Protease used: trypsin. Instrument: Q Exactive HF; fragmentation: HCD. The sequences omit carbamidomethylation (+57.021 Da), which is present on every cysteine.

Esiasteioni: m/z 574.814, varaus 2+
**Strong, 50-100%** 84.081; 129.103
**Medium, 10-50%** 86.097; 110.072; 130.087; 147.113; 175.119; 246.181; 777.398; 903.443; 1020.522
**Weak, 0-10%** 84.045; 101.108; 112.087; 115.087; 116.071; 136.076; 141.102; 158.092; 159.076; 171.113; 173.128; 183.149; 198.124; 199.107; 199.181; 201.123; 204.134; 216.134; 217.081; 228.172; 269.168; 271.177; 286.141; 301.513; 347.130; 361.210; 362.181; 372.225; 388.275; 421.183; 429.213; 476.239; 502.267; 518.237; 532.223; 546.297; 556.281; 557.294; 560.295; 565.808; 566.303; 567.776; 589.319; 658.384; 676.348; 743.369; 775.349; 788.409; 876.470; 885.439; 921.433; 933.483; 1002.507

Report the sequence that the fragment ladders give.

The 2+ precursor at m/z 574.814 corresponds to a neutral mass of 1147.613 Da.

From a start of water plus a proton (19.018), the y ions read from the C-terminal end:
y1 147.113: +128.095 = K
y2 246.181: +99.068 = V
y3 361.210: +115.029 = D
y4 476.239: +115.029 = D
y5 589.319: +113.080 = L/I
y6 676.348: +87.029 = S
y7 777.398: +101.050 = T
y8 876.470: +99.072 = V
y9 933.483: +57.013 = G
y10 1020.522: +87.039 = S
The gap from the last y ion to the whole peptide (MH+) is 128.10, which corresponds to K

b ladder (N-terminus first), start = proton (1.007):
b2 216.134: +215.127 = possibly K + S (order not shown)
b(n) 372.225: +156.091 = possibly R, or G + V (order not shown)
b(n) 560.295: +188.070 = possibly G + M, or S + T (order not shown)
b(n) 788.409: +228.114 = possibly D + L/I, or E + V (order not shown)
b(n) 903.443: +115.034 = D
b(n) 1002.507: +99.064 = V
From the end of the b ladder to the whole peptide (MH+, less water): 128.10 = K

For the matched peptide, KSGVTSLDDVK, the calculated mass is 1147.608 Da. The mass differences alone cannot distinguish L from I.

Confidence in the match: 99%
Matched peaks: imm(K-NH3) (84.081) | imm(L/I) (86.097) | a1 (101.108) | y1-H2O (129.103) | y1-NH3 (130.087) | y1 (147.113) | internal-VT-CO (173.128) | b2-H2O (198.124) | b2-NH3 (199.107) | internal-VT (201.123) | b2 (216.134) | y2-H2O (228.172) | y2 (246.181) | y3 (361.210) | b4 (372.225) | y4 (476.239) | b6 (560.295) | parent-H2O²⁺ (565.808) | parent-NH3²⁺ (566.303) | y5 (589.319) | y6 (676.348) | y7 (777.398) | b8 (788.409) | y8 (876.470) | b9-H2O (885.439) | b9 (903.443) | y9 (933.483) | b10 (1002.507) | y10 (1020.522)